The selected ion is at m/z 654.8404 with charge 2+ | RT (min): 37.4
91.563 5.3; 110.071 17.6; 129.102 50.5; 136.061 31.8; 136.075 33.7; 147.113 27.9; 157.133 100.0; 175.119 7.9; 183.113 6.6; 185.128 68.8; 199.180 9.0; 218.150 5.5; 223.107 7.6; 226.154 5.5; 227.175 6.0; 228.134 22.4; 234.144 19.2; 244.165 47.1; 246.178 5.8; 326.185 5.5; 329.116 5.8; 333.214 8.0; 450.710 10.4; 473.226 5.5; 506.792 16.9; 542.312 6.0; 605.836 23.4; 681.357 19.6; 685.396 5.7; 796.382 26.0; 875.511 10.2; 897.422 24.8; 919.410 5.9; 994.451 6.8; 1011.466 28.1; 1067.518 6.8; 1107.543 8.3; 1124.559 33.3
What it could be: {"AILNTDGYQVSK": "almost certain"}
Chemical formula: C57H93N15O20
Calculated monoisotopic mass: 1307.6721 Da
Matched intensity: 67%
Backbone bonds with an ion: 8 of 11
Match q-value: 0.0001
Protein: Uncharacterized RNA-binding protein YGR250C (YGR250C, P53316)
Measured neutral mass: 1307.666 Da
Order not shown by the fragments: A1-I2, G7-Q9
Annotation:
y1-H2O	129.102
Imm-Y	136.075
y1	147.113
a2	157.133
b2	185.128
internal IL-CO	199.180
internal IL	227.175
internal LN	228.134
y2	234.144
y3	333.214
y6	681.357
y7	796.382
y8	897.422
y9-NH3	994.451
y9	1011.466
y10-NH3	1107.543
y10	1124.559

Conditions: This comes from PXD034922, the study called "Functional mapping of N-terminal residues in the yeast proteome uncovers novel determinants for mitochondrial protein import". This sample is of Saccharomyces cerevisiae origin. Recorded for this sample: strain: BY4741; material: cells; genotype: ARD1-protein A tagged; treatment: bait Ard1p (NatA); extract: IgG affinity purification of translating ribosomes (sel-TRAP). The proteins underwent trypsin digestion. MS/MS on Q Exactive, fragmentation by HCD.